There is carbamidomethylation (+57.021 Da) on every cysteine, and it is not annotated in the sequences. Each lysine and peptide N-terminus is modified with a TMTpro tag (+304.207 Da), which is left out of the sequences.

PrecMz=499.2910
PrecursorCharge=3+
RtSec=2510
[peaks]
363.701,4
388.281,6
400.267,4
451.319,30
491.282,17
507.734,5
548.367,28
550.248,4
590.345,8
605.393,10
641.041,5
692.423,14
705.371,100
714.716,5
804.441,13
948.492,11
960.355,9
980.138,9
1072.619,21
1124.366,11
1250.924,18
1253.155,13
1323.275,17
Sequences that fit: {"ADVDVSGPK": "99%"}
Formula: C53[13C]14H112N12[15N]4O21
Mass error: -1.8 ppm
Share of listed intensity explained: 64%
Protein: Neuroblast differentiation-associated protein AHNAK (AHNAK, Q09666)
Measured neutral mass: 1494.851 Da
Explained peaks: 451.319 y1, 548.367 y2, 605.393 y3, 692.423 y4, 491.282 b2, 590.345 b3, 705.371 b4, 804.441 b5, 948.492 b7

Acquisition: Sample organism: Homo sapiens. Sample details: run type: fraction series; extract: whole proteome (no phospho-enrichment); tmt channels: vehicle (DMSO) or ALK inhibitor (AL1), monoculture or coculture with fibroblasts, 4 replicates each; fraction: 10. Peptides were generated by digestion with trypsin. These spectra were measured on Q Exactive.